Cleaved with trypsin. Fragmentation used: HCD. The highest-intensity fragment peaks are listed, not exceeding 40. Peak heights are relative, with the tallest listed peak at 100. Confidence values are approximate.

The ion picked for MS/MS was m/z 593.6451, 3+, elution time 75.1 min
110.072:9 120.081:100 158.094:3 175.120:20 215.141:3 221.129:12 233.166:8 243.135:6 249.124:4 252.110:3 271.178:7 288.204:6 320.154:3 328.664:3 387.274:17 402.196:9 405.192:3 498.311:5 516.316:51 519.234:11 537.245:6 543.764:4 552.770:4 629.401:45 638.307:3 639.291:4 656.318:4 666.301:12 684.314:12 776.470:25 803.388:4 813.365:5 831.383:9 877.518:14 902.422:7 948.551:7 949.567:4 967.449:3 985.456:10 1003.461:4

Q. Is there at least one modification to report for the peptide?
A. No, nothing to report.

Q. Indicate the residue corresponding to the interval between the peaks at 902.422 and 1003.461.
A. The peaks are 101.039 apart, matching threonine (T) with residue mass 101.048.

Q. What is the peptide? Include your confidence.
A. EGVHNFFATFIEVLR, 99%

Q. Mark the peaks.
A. 175.120 (y1), 288.204 (y2), 387.274 (y3), 516.316 (y4), 629.401 (y5), 776.470 (y6), 877.518 (y7), 948.551 (y8), 537.245 (b5), 684.314 (b6), 831.383 (b7), 902.422 (b8), 1003.461 (b9), 158.094 (y1-NH3), 271.178 (y2-NH3), 498.311 (y4-H2O), 405.192 (b4-H2O), 519.234 (b5-H2O), 666.301 (b6-H2O), 813.365 (b7-H2O), 985.456 (b9-H2O), 656.318 (a6), 803.388 (a7), 215.141 (internal IE-CO), 221.129 (internal TF-CO), 243.135 (internal IE), 249.124 (internal TF), 252.110 (internal HN), 110.072 (imm. H), 120.081 (imm. F)

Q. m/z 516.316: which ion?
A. The ion observed at m/z 516.316 is y4. It represents the last 4 residues (EVLR), charge 1+.

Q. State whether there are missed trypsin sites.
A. Missed sites: 0.

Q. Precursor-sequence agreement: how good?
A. Theoretical m/z = 593.6457, thus error = -0.9 ppm.

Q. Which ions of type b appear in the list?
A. b5, b6, b7, b8 and b9.